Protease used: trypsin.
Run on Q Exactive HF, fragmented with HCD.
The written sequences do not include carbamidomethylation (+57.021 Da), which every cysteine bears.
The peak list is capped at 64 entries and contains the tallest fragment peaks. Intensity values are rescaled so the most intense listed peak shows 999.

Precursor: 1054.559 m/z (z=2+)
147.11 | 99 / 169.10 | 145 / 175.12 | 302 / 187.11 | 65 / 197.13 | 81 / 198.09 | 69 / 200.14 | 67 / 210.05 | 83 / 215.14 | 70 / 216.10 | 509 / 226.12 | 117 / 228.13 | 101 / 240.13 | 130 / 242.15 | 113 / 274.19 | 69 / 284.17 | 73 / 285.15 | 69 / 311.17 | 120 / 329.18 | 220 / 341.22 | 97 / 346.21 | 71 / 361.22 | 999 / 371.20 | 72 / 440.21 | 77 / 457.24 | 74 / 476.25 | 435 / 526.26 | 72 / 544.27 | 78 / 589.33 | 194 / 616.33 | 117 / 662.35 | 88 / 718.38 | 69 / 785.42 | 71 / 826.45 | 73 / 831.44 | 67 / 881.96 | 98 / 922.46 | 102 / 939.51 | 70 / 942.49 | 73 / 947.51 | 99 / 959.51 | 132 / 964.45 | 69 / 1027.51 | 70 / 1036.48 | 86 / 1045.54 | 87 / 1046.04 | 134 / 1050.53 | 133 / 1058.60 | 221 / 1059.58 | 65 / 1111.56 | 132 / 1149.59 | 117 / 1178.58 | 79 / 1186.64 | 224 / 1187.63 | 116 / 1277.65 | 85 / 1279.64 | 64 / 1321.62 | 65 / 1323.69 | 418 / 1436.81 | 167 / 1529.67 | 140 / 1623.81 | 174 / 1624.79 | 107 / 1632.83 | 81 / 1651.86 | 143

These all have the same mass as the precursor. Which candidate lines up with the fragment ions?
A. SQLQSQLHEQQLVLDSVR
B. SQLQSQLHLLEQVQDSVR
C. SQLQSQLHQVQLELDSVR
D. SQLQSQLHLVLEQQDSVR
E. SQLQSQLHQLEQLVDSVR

C. In terms of matched b and y ions, the counts are 18 for A, 17 for B, 24 for C, 16 for D and 18 for E.

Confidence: very high, 99%
Marked peaks: 175.12 is y1 | 274.19 is y2 | 361.22 is y3 | 476.25 is y4 | 589.33 is y5 | 718.38 is y6 | 831.44 is y7 | 959.51 is y8 | 1058.60 is y9 | 1186.64 is y10 | 1323.69 is y11 | 662.35 is y11^2 | 1436.81 is y12 | 1651.86 is y14 | 826.45 is y14^2 | 216.10 is b2 | 329.18 is b3 | 457.24 is b4 | 544.27 is b5 | 785.42 is b7 | 922.46 is b8 | 1050.53 is b9 | 1149.59 is b10 | 1277.65 is b11 | 942.49 is y8-NH3 | 881.96 is y15-NH3^2 | 198.09 is b2-H2O | 311.17 is b3-H2O | 440.21 is b4-NH3 | 526.26 is b5-H2O | 1045.54 is parent-H2O^2 | 1046.04 is parent-NH3^2 | 169.10 is int. SV-H2O | 187.11 is int. SV | 200.14 is int. QV-CO | 228.13 is int. QV | 242.15 is int. QL | 341.22 is int. VQL